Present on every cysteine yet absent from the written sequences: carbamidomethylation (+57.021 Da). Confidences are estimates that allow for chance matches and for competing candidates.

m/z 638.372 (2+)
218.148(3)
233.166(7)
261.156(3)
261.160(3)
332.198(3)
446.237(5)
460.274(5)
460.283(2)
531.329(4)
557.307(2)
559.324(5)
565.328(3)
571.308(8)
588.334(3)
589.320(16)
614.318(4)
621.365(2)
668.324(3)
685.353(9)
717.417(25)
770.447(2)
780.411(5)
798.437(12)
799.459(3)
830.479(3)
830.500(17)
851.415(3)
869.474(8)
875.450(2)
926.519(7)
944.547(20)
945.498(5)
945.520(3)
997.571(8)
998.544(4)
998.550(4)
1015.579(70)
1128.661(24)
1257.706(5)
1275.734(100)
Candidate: FLANLKEQ(+0.98)LAK (0.99)
PTMs: deamidation on Q8
Monoisotopic mass: 1274.7234 Da
What each peak is: 1275.734 -> precursor | 1015.579 -> y9 | 717.417 -> y6 | 1128.661 -> y10 | 944.547 -> y8 | 830.500 -> y7 | 589.320 -> y5 | 997.571 -> y9-H2O | 571.308 -> y5-H2O | 233.166 -> a2 | 926.519 -> y8-H2O | 460.274 -> y4 | 945.498 -> b8 | 559.324 -> b5 | 446.237 -> b4 | 998.550 -> y9-NH3 | 531.329 -> a5 | 332.198 -> b3 | 218.148 -> y2 | 261.160 -> b2

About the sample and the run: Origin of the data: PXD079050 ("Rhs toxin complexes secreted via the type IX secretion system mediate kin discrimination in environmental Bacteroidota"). The sample material stems from Chryseobacterium nematophagum. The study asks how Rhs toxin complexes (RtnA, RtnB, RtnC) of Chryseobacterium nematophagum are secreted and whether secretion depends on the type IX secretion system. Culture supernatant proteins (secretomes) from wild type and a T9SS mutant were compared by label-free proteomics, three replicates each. Sample details: material: culture supernatant (secreted proteins); genotype: wild type; time: overnight culture; extract: TCA precipitation. Digested with trypsin. Source instrument: timsTOF HT.